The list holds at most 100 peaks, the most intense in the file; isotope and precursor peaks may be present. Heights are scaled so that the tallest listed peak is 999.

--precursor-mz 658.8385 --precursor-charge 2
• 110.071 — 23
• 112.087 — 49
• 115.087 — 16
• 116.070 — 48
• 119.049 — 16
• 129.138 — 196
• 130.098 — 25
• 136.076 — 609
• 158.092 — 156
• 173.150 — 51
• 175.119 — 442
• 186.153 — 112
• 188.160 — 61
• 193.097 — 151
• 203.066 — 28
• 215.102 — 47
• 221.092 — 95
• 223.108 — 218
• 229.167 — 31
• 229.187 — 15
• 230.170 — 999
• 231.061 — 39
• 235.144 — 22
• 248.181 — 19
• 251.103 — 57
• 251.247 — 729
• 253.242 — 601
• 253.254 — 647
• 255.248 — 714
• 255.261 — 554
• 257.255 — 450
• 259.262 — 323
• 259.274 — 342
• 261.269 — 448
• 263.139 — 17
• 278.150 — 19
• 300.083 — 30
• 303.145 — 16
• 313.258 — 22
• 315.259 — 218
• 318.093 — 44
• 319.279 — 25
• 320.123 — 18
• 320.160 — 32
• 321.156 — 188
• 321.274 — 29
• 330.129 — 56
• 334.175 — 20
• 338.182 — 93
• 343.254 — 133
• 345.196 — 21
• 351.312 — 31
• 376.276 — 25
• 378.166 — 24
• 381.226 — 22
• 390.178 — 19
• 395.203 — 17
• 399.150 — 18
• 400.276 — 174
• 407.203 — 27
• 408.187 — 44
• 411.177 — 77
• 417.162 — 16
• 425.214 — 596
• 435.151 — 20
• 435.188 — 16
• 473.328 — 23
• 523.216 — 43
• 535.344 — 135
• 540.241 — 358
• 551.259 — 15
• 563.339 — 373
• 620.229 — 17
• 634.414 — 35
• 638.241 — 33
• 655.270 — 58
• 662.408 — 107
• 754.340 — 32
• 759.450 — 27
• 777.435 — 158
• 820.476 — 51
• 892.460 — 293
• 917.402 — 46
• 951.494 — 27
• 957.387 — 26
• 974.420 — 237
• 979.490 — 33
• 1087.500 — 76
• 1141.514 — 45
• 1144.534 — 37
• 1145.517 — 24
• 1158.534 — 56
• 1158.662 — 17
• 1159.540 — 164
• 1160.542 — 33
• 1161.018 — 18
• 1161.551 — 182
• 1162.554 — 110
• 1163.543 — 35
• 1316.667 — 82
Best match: (+229.16)-IGYVDDSYR (99%)
Mods: a TMT 6/10/11-plex tag on the N-terminus
Elemental formula: C56[13C]4H90N13[15N]O19
Theoretical neutral mass: 1315.6611 Da
Precursor mass error: +1.0 ppm
Share of listed intensity explained: 46%
Species: Mytilus galloprovincialis
Order not shown by the fragments: none
What each peak is: 112.09 [immonium R-NH3], 129.14 [reporter], 136.08 [immonium Y], 158.09 [y1-NH3], 175.12 [y1], 230.17 [cleaved tag], 300.08 [internal DDS-H2O], 315.26 [a1], 318.09 [internal DDS], 320.16 [internal GYV], 321.16 [y2-NH3], 330.13 [internal VDD], 338.18 [y2], 343.25 [b1], 378.17 [internal YVD], 400.28 [b2], 407.20 [y3-H2O], 408.19 [y3-NH3], 417.16 [internal VDDS], 425.21 [y3], 435.19 [internal GYVD], 523.22 [y4-NH3], 535.34 [a3], 540.24 [y4], 563.34 [b3], 634.41 [a4], 638.24 [y5-NH3], 655.27 [y5], 662.41 [b4], 754.34 [y6], 777.44 [b5], 892.46 [b6], 917.40 [y7], 951.49 [a7], 957.39 [y8-NH3], 974.42 [y8], 979.49 [b7], 1316.67 [parent]

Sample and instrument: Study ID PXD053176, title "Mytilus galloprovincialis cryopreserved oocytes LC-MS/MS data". In terms of species, the sample is from Mytilus galloprovincialis. The digesting enzyme was trypsin. The peptides were measured on LTQ Orbitrap Elite.